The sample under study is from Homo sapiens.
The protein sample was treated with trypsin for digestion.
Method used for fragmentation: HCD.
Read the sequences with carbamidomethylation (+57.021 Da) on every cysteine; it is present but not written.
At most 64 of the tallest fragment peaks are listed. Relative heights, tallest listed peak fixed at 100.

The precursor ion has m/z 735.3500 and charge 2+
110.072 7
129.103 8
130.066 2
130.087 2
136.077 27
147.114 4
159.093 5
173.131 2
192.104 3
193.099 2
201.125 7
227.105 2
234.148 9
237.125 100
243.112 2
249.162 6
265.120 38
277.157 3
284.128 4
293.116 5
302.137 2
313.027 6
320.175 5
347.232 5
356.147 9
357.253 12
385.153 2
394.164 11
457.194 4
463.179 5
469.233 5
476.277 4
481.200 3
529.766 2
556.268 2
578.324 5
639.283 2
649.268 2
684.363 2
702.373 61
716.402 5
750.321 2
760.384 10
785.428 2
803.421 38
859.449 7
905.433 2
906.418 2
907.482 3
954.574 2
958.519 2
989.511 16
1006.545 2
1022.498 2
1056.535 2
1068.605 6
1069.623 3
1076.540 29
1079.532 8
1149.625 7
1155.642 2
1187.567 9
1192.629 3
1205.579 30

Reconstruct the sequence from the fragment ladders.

The neutral mass is 1468.685 Da for the 2+ precursor at m/z 735.3500.

y series, C-terminal end first, starting from the mass of water plus a proton (19.018):
y1 147.114: +128.096 = K
y2 234.148: +87.034 = S
y3 347.232: +113.084 = L/I
y4 476.277: +129.045 = maybe E
y6 702.373: +226.096 = a gap (could be E + P, in either order)
y7 803.421: +101.048 = T
y8 989.511: +186.090 = W
y9 1076.540: +87.029 = S
y10 1205.579: +129.039 = E
Step from the last y ion to MH+: 264.11 = a gap (could be T + Y, in either order)

Reading from the N-terminal end, the b series starts at a proton (1.007):
b2 265.120: +264.113 = a gap (could be T + Y, in either order)
b3 394.164: +129.044 = E
b4 481.200: +87.036 = S

Result: <gap 264.113>ESWT<gap 226.096><gap 129.045>LSK, incomplete where a mass is shown. Any L could be I.

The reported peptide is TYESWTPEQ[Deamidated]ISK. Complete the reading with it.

TY accounts for the 264.113 gap (calc. 264.111).
PE accounts for the 226.096 gap (calc. 226.095).
Q[Deamidated] accounts for the 129.045 gap (calc. 129.043).
Peptide mass: 1468.672 Da (calculated).

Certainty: 99%
Fragment assignments: y1-H2O 129.103 | y1-NH3 130.087 | Imm-Y 136.077 | y1 147.114 | Imm-W 159.093 | int. IS-CO 173.131 | int. IS 201.125 | int. PE 227.105 | y2 234.148 | a2 237.125 | b2 265.120 | int. YE 293.116 | y3 347.232 | int. PEQ[Deamidated] 356.147 | b3 394.164 | int. TPEQ[Deamidated] 457.194 | int. PEQ[Deamidated]I 469.233 | y4 476.277 | b4 481.200 | y9-H2O++ 529.766 | int. PEQ[Deamidated]IS 556.268 | b5-H2O 649.268 | y6-H2O 684.363 | y6 702.373 | b6-H2O 750.321 | y7 803.421 | y8 989.511 | y9 1076.540 | y10-H2O 1187.567 | y10 1205.579